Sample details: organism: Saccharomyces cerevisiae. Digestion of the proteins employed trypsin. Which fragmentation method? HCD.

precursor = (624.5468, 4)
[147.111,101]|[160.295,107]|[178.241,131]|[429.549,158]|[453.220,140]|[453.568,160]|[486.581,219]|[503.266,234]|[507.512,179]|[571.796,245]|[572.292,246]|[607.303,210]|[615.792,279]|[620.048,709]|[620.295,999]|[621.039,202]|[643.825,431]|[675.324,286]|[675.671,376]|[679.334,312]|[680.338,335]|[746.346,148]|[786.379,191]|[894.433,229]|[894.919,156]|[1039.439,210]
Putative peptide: EENVHVSEDVAGSHGSFTNARPR (confidence 90%)
Formula: C103H159N35O38
Calculated monoisotopic mass: 2494.1585 Da
Precursor error: -0.2 ppm
Intensity explained: 61%
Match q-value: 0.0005
Observed mass: 2494.158 Da
Order not shown by the fragments: E1-V4, H5-V6, S7-E8, G12-S13, G15-R23
Peak annotations:
parent-NH3^4	620.295
parent-H2O^4	620.048
y12^2	643.825
y13^2	679.334
y19^3	675.324
y10^2 isotope	572.292
y10^2	571.796
y9^2	503.266
y17^2	894.433
b9	1039.439
y15^2	786.379
y12^3	429.549